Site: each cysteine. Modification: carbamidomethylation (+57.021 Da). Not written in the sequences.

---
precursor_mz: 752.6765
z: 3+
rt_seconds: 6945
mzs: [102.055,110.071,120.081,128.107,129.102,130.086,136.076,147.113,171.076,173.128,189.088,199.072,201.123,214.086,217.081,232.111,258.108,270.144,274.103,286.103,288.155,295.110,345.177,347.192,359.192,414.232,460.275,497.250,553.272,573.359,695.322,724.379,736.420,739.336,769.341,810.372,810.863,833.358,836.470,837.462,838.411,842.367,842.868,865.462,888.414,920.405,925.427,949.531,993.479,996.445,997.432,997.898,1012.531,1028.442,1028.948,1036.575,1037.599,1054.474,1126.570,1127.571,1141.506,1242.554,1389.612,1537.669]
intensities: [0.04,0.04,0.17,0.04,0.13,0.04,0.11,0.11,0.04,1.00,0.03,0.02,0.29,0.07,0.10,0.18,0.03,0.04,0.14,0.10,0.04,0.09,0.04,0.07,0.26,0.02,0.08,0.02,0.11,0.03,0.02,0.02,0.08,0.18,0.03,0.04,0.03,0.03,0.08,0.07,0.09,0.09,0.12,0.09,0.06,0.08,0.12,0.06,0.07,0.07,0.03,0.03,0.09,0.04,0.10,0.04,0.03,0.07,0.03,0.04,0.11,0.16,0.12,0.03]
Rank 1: SLSEGVFM(ox)FTSESVGEGHPDK
Chance of being right: 99%
Modifications: oxidation on M8
Molecular formula: C97H146N24O36S
Error: +1.1 ppm
Share of listed intensity explained: 70%
Order not shown by the fragments: S1-L2, G5-V6, F7-M8, G15-E16, G17-H18, P19-D20
Ion assignments: Imm-E = 102.055 | Imm-H = 110.071 | Imm-F = 120.081 | y1-18 = 129.102 | y1-17 = 130.086 | y1 = 147.113 | internal TS-18 = 171.076 | a2 = 173.128 | internal TS = 189.088 | internal SE-18 = 199.072 | b2 = 201.123 | internal SE = 217.081 | b3-18 = 270.144 | internal SEG = 274.103 | b3 = 288.155 | internal FM(ox) = 295.110 | y3 = 359.192 | y5 = 553.272 | y13^2 = 695.322 | y7 = 739.336 | y15-64^2 = 810.372 | y15-18^2 = 833.358 | y8 = 838.411 | y15^2 = 842.367 | y15^2 13C = 842.868 | y17-64^2 = 888.414 | y17^2 = 920.405 | y9 = 925.427 | b9-18 = 996.445 | y19^2 = 1028.442 | y10 = 1054.474 | y11 = 1141.506 | y12 = 1242.554 | y13 = 1389.612

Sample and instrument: The sample originates from Homo sapiens. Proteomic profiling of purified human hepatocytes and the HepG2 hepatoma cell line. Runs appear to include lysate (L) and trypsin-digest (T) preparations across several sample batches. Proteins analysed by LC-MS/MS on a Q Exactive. Conditions of this sample: method: Q Exactive, LC-MS/MS. Fragmentation used: HCD.